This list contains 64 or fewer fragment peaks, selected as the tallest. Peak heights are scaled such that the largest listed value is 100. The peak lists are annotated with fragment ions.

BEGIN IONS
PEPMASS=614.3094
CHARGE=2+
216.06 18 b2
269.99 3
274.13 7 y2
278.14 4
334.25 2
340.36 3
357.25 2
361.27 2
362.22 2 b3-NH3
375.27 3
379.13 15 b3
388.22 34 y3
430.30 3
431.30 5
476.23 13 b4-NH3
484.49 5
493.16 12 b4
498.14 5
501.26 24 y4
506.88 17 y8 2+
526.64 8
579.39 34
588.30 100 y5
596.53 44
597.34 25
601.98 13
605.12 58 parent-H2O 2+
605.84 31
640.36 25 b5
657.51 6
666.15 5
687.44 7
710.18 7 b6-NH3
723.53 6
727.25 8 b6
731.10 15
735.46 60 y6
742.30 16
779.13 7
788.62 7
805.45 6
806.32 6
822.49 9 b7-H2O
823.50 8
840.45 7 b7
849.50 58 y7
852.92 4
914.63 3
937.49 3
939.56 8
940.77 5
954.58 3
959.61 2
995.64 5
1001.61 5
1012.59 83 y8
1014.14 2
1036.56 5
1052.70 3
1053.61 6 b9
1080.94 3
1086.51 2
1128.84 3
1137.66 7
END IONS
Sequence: TNYNFSINVR 0.99
Chemical formula: C54H82N16O17
Share of listed intensity explained: 62%
Cleavages seen: 8 of 9
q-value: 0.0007
Source protein: Uncharacterized protein (CNH36_10560, A0AAP2JV11)
Position in protein: 3-12
Observed mass: 1226.604 Da
Order not shown by the fragments: T1-N2

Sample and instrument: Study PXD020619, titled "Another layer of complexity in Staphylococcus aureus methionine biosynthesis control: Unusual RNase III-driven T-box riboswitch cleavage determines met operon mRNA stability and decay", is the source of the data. Biological source: Staphylococcus aureus subsp. aureus str. Newman. Recorded for this sample: strain: Newman; material: cells; medium: chemically defined medium without methionine; treatment: methionine addition after methionine deprivation; dose: 10 mM methionine. Digestion of the proteins employed trypsin. Low-resolution MS/MS; allow 0.5 m/z on fragment masses.